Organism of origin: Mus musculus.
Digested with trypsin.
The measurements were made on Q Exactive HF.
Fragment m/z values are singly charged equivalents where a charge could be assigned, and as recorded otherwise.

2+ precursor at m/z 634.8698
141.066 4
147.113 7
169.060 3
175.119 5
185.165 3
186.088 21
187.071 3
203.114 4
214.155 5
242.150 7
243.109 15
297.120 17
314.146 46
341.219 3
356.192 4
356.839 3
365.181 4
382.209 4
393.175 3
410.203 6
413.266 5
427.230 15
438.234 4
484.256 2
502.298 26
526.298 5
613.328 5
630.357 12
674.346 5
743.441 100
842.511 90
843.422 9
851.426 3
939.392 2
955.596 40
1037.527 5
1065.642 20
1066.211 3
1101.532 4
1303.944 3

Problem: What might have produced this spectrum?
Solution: ANQLVLQNQLK
How sure: 0.99

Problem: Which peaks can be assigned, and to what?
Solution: y1 (147.113), y4 (502.298), y5 (630.357), y6 (743.441), y7 (842.511), y8 (955.596), b2 (186.088), b3 (314.146), b4 (427.230), b5 (526.298), y5-NH3 (613.328), b2-NH3 (169.060), b3-NH3 (297.120), b4-NH3 (410.203), internal QL-CO (214.155), internal QL (242.150), internal NQ (243.109), internal QLV (341.219), internal NQL (356.192)

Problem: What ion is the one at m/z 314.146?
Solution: m/z: 314.146 | Ion: b3 | Description: the first 3 residues (ANQ), charge 1+

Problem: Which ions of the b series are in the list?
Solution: b2, b3, b4 and b5.